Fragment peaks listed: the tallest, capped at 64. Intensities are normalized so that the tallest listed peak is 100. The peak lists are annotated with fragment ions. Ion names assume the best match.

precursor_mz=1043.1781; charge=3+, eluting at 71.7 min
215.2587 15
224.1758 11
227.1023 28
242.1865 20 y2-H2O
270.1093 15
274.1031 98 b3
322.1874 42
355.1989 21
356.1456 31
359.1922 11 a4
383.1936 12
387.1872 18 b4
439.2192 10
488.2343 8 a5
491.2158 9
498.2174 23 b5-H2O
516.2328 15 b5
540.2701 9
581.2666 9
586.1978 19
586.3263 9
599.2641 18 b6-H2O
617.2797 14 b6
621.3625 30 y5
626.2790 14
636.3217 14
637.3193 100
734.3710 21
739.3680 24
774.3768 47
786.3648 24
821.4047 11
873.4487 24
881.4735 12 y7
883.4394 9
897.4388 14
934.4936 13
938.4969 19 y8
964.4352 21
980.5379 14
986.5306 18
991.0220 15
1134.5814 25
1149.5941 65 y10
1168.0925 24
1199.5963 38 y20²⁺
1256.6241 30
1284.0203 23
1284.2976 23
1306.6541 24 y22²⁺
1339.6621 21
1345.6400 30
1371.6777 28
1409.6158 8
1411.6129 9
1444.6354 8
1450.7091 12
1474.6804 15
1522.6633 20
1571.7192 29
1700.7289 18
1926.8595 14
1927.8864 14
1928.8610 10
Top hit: SDALETLGFLNHYQM(ox)KNPNGPYPYTLK
Est. probability: 0.90
Monoisotopic mass: 3126.5121 Da
Matched intensity: 30%
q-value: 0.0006
Protein match: Heterogeneous nuclear ribonucleoprotein L (Hnrnpl, Q8R081)
Position in protein: 550-576
Measured neutral mass: 3126.512 Da

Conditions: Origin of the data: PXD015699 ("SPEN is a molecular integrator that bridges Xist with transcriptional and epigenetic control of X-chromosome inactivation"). Organism of origin: Mus musculus. Sample conditions: material: nuclear extract; extract: GFP-trap immunoprecipitate. Digest: trypsin. Measured on Q Exactive HF-X (HCD).